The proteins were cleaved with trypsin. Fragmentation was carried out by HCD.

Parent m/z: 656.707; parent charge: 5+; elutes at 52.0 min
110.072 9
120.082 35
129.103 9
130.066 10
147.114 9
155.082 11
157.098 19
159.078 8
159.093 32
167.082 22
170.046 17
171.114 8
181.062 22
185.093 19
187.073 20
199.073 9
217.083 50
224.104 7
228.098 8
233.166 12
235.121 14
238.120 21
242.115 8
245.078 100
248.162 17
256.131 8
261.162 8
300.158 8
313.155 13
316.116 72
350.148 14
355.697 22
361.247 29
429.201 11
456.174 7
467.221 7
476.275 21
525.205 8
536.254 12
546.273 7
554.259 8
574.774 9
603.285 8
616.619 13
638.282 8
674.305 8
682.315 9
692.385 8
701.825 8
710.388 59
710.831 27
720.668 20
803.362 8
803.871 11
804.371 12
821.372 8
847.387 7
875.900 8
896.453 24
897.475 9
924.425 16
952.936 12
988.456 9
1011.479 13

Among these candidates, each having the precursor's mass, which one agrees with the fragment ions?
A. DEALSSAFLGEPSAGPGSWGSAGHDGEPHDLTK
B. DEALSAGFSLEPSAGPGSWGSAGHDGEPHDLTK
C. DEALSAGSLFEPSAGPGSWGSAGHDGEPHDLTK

A fits best. The matched b and y ions number 26 for A, 24 for B and 24 for C.

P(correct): 0.99
Annotated peaks: imm(H) = 110.072, imm(F) = 120.082, y1-H2O+ = 129.103, y1+ = 147.114, internal GP = 155.082, internal PS-CO = 157.098, internal SA = 159.078, imm(W) = 159.093, internal PS-H2O = 167.082, internal LG = 171.114, internal PS = 185.093, internal GE = 187.073, a2+ = 217.083, internal PGS-H2O = 224.104, internal FL-CO = 233.166, internal PH = 235.121, internal PSA-H2O = 238.120, internal PGS = 242.115, b2+ = 245.078, y2+ = 248.162, internal PSA = 256.131, internal FL = 261.162, internal LGE = 300.158, internal PSAG = 313.155, b3+ = 316.116, internal PHD = 350.148, y6++ = 355.697, y3+ = 361.247, b4+ = 429.201, y4+ = 476.275, y15+++ = 536.254, y10++ = 574.774, y11++ = 603.285, y18+++ = 616.619, b7+ = 674.305, y13++ = 682.315, y14-H2O++ = 701.825, y6+ = 710.388, y14++ = 710.831, y22+++ = 720.668, b8-H2O+ = 803.362, y15++ = 803.871, y15++ iso1 = 804.371, b8+ = 821.372, y16++ = 847.387, y17++ = 875.900, y8+ = 896.453, y18++ = 924.425, y19++ = 952.936, y20++ = 988.456, y9+ = 1011.479